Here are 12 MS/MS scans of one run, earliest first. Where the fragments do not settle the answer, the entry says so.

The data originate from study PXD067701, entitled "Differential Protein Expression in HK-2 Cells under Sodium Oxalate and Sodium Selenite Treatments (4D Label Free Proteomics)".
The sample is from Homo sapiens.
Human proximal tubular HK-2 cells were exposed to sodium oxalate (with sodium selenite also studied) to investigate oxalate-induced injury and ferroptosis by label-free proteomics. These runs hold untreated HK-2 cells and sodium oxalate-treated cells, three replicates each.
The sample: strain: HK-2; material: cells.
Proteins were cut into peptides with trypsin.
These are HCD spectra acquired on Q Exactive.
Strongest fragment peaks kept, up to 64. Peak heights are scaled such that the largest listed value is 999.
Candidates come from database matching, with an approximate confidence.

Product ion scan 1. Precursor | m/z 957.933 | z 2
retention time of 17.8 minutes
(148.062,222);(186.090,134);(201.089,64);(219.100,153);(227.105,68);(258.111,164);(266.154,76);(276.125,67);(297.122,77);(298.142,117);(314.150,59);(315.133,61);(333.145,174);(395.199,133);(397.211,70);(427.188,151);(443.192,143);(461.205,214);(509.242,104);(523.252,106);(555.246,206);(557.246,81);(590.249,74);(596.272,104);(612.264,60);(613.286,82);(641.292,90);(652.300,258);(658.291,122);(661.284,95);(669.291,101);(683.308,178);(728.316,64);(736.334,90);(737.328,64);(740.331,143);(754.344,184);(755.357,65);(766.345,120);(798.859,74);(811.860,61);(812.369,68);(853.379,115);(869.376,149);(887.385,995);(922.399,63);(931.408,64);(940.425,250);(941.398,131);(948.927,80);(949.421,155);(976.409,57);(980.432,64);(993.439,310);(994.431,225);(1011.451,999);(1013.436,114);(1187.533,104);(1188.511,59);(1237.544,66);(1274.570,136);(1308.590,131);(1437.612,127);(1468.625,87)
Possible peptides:
  GNFQGHSGAQC(cam)ITC(cam)SYK (confidence 90%)
Molecular formula: C79H119N25O27S2
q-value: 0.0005
Termini: one end was not made by the enzyme
Marked peaks:
397.211  y3
557.246  y4
613.286  a6
641.292  b6
658.291  y5
728.316  b7
754.344  y6-NH3
798.859  y14++
931.408  y7
948.927  prec-H2O++
949.421  prec-NH3++
1187.533  y10
1274.570  y11
1468.625  y13

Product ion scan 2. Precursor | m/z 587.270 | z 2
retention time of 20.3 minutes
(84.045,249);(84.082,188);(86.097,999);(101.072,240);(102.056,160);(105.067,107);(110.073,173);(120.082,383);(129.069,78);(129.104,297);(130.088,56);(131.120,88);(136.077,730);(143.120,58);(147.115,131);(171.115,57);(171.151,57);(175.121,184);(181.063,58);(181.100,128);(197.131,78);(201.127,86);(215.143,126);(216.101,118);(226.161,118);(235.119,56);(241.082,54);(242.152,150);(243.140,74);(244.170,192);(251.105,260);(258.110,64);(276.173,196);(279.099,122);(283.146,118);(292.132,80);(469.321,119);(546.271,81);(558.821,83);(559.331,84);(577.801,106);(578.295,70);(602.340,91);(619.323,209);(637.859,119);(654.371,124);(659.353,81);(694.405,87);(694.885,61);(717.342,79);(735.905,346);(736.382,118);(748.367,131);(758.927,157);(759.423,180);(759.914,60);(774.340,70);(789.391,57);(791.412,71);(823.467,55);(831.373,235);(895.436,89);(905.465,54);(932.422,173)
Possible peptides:
  DYFEGATSQR (confidence 75%)
Marked peaks:
84.045  imm(E-H2O)
101.072  imm(Q)
102.056  imm(E)
120.082  imm(F)
136.077  imm(Y)
175.121  y1
251.105  a2
258.110  internal EGA
279.099  b2
619.323  y6
748.367  y7
895.436  y8

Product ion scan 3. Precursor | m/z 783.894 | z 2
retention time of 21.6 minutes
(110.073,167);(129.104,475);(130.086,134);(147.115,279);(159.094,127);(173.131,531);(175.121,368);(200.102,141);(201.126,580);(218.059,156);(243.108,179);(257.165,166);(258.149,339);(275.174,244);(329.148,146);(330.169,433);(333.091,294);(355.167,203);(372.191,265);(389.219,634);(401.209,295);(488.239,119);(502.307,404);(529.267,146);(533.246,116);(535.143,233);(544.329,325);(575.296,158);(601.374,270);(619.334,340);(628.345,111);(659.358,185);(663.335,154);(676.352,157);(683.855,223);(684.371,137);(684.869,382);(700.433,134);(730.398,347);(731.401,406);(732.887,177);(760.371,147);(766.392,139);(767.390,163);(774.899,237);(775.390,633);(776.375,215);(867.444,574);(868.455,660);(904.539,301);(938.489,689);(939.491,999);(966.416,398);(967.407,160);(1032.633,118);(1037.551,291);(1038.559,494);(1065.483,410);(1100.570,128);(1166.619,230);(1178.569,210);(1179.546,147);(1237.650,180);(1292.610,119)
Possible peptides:
  C(cam)GDSDKGFVVINQK (confidence 99%)
Molecular formula: C66H107N19O23S
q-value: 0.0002
Termini: one end was not made by the enzyme
Marked peaks:
129.104  y1-H2O
130.086  y1-NH3
147.115  y1
218.059  b2
257.165  y2-H2O
258.149  y2-NH3
275.174  y2
333.091  b3
372.191  y3-NH3
389.219  y3
502.307  y4
533.246  b10++
535.143  b5
601.374  y5
700.433  y6
774.899  prec-H2O++
775.390  prec-NH3++
904.539  y8
966.416  b9
1032.633  y9
1065.483  b10
1178.569  b11
1292.610  b12

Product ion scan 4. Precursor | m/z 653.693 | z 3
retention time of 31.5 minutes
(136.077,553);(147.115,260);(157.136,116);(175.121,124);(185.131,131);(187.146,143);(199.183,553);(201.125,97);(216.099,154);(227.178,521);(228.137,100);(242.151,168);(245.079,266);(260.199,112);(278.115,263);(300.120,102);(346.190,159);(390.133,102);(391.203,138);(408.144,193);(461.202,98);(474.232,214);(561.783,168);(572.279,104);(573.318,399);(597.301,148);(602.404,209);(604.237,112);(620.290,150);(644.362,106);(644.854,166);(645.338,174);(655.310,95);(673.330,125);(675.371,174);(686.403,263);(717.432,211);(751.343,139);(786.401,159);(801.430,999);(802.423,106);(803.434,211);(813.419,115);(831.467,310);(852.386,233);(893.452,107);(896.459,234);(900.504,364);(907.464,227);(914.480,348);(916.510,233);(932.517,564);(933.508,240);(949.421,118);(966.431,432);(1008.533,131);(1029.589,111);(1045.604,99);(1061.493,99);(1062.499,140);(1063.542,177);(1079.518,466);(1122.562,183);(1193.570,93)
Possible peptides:
  IQDGKGDVTITNDGATILK (confidence 90%)
Molecular formula: C83H143N23O31
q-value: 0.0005
Termini: one end was not made by the enzyme
Marked peaks:
147.115  y1
187.146  y3++
242.151  b2
260.199  y2
813.419  b8
831.467  y8
896.459  b9-H2O
932.517  y9
1045.604  y10

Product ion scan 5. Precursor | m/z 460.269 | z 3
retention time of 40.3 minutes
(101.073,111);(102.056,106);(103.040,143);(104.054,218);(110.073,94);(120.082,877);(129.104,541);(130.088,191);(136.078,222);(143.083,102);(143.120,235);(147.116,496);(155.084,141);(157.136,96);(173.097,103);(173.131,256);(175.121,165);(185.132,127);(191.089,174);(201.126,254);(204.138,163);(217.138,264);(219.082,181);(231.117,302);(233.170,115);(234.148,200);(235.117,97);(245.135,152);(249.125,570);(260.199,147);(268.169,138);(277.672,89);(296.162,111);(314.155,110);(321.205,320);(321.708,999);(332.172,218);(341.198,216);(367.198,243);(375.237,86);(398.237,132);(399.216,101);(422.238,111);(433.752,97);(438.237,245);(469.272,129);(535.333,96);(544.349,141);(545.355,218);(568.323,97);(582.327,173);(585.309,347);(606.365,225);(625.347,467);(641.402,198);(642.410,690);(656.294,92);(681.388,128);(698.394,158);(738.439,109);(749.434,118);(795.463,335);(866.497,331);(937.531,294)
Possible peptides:
  LKDPQVLFAGYK (confidence 90%)
Molecular formula: C66H103N15O17
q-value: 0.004
Termini: one end was not made by the enzyme
Marked peaks:
101.073  imm(Q)
120.082  imm(F)
129.104  y1-H2O
130.088  y1-NH3
136.078  imm(Y)
341.198  b6++
367.198  y3
438.237  y4
582.327  b5
585.309  y5
681.388  b6
698.394  y6

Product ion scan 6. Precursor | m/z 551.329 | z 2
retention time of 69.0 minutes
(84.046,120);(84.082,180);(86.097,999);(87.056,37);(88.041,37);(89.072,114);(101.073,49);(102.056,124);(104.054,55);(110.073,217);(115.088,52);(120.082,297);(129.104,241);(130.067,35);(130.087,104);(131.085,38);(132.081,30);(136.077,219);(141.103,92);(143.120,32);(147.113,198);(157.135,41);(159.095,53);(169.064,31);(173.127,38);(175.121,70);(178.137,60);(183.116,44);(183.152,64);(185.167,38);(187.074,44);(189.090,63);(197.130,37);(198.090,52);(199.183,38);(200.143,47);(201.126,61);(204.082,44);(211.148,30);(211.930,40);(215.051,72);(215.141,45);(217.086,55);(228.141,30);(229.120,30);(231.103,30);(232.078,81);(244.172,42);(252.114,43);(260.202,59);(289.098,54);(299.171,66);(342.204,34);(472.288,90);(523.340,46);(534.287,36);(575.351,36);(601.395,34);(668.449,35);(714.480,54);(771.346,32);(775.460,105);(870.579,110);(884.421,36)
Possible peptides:
  AC(cam)GVIVELIK (confidence 99%)
Molecular formula: C49H88N12O14S
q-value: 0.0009
Termini: one end was not made by the enzyme
Marked peaks:
84.046  imm(E-H2O)
84.082  imm(K-NH3)
86.097  imm(L/I)
102.056  imm(E)
129.104  y1-H2O
130.087  y1-NH3
147.113  y1
204.082  a2
232.078  b2
260.202  y2
289.098  b3
342.204  internal IVE
601.395  y5
714.480  y6
870.579  y8

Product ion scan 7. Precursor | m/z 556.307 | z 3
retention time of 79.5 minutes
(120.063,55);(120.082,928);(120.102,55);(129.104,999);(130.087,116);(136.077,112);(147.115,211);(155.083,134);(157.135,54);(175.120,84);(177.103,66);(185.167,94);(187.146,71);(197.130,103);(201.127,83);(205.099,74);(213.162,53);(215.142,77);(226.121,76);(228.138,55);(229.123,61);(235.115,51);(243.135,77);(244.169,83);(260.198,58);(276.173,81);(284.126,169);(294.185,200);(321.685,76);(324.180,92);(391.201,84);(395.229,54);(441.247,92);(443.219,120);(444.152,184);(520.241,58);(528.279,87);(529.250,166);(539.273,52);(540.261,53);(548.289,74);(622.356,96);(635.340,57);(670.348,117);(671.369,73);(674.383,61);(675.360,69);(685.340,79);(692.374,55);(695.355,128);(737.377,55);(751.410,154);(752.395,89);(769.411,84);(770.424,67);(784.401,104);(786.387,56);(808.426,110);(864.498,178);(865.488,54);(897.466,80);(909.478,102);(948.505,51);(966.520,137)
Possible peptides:
  DKLNGFQLENFTLK (confidence 90%)
Molecular formula: C76H119N19O23
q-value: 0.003
Termini: one end was not made by the enzyme
Marked peaks:
120.082  imm(F)
129.104  y1-H2O
130.087  y1-NH3
147.115  y1
226.121  b2-H2O
260.198  y2
528.279  b5
622.356  y5
675.360  b6
695.355  b12-H2O++
751.410  y6
752.395  b13-NH3++
786.387  b7-NH3
864.498  y7

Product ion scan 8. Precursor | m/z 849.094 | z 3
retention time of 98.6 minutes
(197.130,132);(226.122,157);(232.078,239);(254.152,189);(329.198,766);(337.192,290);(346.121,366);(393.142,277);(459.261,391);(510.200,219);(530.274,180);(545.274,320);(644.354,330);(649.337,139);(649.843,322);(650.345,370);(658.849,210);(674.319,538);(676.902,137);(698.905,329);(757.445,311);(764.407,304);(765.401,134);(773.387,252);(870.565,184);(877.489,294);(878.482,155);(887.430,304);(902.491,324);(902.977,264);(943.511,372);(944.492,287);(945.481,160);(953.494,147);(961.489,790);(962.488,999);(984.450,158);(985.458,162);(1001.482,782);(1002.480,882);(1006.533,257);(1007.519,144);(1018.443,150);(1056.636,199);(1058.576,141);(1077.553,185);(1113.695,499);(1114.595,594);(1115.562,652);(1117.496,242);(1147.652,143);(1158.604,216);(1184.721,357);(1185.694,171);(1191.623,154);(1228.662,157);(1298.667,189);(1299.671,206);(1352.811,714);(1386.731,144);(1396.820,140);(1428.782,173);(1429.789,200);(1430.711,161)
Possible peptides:
  DIYDLKDQIQDVEGRYM(ox)QGLK picked at isotope +2 (confidence 20%)
  DIYDLKDQIQDVEGRYM(ox)Q(deam)GLK picked at isotope +1 (confidence 15%)
  AEAMQEASEAVPSGMLSVLGQPQSK (confidence 10%)
  DIYDLKDQIQ(deam)DVEGRYM(ox)QGLK picked at isotope +1 (confidence 5%)
Marked peaks (top candidate):
674.319  b11++
953.494  y16-H2O++
962.488  y16++

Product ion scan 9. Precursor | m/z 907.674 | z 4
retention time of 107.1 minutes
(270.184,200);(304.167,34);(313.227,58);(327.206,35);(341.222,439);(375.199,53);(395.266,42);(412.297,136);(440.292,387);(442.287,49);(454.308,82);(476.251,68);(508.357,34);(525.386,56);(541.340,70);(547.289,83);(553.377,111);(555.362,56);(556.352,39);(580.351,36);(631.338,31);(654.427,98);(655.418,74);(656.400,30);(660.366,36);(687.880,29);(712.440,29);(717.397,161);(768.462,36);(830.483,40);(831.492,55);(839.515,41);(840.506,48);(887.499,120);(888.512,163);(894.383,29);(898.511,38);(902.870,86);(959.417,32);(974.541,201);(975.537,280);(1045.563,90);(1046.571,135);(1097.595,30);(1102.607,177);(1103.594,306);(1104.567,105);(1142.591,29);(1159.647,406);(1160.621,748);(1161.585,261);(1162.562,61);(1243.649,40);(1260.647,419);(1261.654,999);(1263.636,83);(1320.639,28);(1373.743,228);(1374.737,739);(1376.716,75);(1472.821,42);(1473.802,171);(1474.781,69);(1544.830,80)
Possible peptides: no confident match

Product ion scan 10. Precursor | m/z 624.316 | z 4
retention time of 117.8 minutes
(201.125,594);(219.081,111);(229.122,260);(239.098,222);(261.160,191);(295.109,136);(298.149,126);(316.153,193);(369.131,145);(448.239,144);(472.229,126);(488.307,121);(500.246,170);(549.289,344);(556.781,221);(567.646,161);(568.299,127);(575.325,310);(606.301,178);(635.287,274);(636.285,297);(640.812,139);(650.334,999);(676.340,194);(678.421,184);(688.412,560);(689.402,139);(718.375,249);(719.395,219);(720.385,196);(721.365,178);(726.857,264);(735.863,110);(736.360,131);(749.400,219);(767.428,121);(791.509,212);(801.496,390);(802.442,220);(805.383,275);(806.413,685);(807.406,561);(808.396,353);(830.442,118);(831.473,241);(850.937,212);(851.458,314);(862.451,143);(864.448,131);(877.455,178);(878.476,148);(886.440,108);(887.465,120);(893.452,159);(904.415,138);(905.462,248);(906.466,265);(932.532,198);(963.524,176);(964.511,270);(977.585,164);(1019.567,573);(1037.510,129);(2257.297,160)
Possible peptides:
  TPTYGDLNHLVSATMSGVTTC(cam)LR (confidence 90%)
Molecular formula: C105H172N30O36S2
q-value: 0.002
Termini: one end was not made by the enzyme
Marked peaks:
448.239  y3
549.289  y4
556.781  b10++
606.301  b11++
640.812  b12-H2O++
650.334  y5
676.340  b13-H2O++
726.857  b14-H2O++
735.863  b14++
736.360  b14++ isotope
749.400  y6
806.413  y7
808.396  y15-NH3++
893.452  y8

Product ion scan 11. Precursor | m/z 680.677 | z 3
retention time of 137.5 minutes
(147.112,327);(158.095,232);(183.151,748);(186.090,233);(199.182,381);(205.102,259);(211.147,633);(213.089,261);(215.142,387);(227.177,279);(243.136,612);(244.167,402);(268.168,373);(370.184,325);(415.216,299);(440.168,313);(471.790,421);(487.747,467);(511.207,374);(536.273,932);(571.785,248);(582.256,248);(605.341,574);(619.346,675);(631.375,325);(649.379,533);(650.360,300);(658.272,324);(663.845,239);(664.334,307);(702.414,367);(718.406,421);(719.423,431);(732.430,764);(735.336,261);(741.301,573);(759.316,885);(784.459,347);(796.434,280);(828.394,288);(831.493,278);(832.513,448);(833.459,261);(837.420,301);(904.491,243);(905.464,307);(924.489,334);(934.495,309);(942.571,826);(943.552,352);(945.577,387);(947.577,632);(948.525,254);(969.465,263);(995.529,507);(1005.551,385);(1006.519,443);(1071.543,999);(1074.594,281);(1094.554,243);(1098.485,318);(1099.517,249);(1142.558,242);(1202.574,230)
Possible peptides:
  NATNVEQAFMTMAAEIK(carb)K (confidence 25%)
  NATNVEQAFMTMAAEIKK(carb) (confidence 15%)
Positional isomers that this scan does not fully resolve.
Marked peaks (top candidate):
147.112  y1
158.095  a2
186.090  b2
631.375  y5
702.414  y6
828.394  b8
833.459  y7
934.495  y8

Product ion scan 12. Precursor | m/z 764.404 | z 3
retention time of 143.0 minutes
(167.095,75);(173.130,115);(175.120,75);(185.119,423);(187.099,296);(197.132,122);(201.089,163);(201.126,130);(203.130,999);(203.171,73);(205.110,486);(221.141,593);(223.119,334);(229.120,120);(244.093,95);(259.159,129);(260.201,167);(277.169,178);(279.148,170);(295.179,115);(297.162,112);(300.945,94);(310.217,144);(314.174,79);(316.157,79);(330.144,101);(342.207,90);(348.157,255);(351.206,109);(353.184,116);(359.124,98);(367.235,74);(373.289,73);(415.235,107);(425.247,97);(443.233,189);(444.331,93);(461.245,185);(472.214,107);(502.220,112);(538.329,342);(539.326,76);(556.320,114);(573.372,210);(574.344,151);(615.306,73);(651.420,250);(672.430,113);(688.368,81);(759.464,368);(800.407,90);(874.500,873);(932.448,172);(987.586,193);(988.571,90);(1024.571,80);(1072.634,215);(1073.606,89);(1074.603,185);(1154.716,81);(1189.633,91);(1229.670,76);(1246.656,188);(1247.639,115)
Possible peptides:
  EAFLLNEDLGDSLDSVEALLK (confidence 99%)
Molecular formula: C101H163N23O37
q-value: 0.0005
Termini: one end was not made by the enzyme
Marked peaks:
201.089  b2
260.201  y2
314.174  internal EAL
330.144  b3-H2O
348.157  b3
359.124  internal NED
373.289  y3
443.233  b4-H2O
461.245  b4
556.320  b5-H2O
573.372  y5
615.306  y12-NH3++
672.430  y6
688.368  b6
759.464  y7
874.500  y8
932.448  b8
987.586  y9
1074.603  y10
1189.633  y11
1246.656  y12